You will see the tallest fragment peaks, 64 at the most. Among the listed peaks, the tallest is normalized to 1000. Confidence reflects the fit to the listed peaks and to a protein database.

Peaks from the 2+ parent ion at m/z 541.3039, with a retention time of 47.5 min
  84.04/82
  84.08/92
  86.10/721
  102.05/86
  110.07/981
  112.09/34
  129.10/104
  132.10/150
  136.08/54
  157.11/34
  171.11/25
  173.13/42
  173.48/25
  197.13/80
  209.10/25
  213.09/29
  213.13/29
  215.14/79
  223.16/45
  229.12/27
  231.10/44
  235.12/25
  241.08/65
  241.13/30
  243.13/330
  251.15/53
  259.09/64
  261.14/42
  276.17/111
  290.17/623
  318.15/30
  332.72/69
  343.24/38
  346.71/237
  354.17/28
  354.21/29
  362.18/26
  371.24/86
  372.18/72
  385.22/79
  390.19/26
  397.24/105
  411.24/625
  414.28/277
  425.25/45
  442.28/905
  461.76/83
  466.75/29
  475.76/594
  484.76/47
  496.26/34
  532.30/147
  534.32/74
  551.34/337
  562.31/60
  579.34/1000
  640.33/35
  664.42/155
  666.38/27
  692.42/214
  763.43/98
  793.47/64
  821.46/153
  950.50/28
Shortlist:
1. RTLAHLEEL: very strong, 99%
Modified residues: none; Precursor error: +0.5 ppm; Share of listed intensity explained: 87%; Cleavages seen: 6 of 8; Protein: Integrator complex assembly factor BRAT1 (BRAT1, Q6PJG6); Protein's organism: Homo sapiens; Precursor neutral mass: 1080.593 Da; Order not fixed by the main ion series: R1-L3
Peak annotations:
y1 132.10
y2 261.14
y3 390.19
y5 640.33
b3 371.24
b4 442.28
b5 579.34
b5^2 290.17
b6 692.42
b6^2 346.71
b7 821.46
b7^2 411.24
b8 950.50
b8^2 475.76
y2-H2O 243.13
y3-H2O 372.18
b2-NH3 241.13
b3-NH3 354.21
b4-NH3 425.25
b5-NH3 562.31
b8-H2O^2 466.75
a3 343.24
a4 414.28
a5 551.34
a6 664.42
a7 793.47
p-H2O^2 532.30
internal TL-H2O 197.13
internal AH 209.10
internal TL 215.14
internal HL-CO 223.16
internal EE-CO 231.10
internal EE-H2O 241.08
internal HL 251.15
internal EE 259.09
imm. E-H2O 84.04
imm. L/I 86.10
imm. E 102.05
imm. H 110.07
imm. R-NH3 112.09

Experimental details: Source organism: Homo sapiens. The sample: run type: fraction series; strain: SK-N-MC expressing HLA-A*02:01; material: cells; health: Ewing sarcoma; treatment: interferon gamma; dose: 100 IU/mL; time: 24 h; extract: HLA class I peptides (bb7.2 immunoprecipitation); fraction: 9. The workflow contained no protease digestion step. Tandem mass spectra were obtained on Orbitrap Fusion by means of HCD fragmentation.